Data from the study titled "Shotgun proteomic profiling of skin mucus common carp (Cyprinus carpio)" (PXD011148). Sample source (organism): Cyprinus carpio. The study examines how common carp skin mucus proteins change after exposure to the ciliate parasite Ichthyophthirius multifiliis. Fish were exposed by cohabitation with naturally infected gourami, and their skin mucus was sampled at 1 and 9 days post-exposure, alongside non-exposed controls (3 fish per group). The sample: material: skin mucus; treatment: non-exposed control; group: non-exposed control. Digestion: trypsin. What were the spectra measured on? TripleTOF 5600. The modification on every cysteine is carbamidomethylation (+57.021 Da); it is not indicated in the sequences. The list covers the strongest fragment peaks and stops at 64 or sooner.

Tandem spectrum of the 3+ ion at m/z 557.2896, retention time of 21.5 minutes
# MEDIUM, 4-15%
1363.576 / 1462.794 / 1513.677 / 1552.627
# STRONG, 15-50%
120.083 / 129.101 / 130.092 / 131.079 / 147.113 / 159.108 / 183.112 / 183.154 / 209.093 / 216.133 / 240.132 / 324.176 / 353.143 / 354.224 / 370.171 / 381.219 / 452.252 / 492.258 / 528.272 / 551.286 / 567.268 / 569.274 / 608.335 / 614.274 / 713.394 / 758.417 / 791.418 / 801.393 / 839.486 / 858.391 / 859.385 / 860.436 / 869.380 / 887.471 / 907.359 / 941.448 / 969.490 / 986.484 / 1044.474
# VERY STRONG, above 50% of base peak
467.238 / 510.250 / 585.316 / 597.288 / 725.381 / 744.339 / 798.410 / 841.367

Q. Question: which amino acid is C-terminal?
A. Lysine (K)

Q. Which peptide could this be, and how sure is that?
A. KKNPGTSVNFSEFSK [confident]

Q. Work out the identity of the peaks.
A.
120.083	F immonium
129.101	b2++
147.113	y1
216.133	y2-H2O
370.171	int NPGT
381.219	y3
510.250	y4
551.286	parent-H2O+++
597.288	y5
713.394	b7
841.367	y7-NH3
858.391	y7

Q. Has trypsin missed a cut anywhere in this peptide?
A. No cut occurred after K1 and K2, so the count is 2.

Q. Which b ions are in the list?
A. b2 and b7.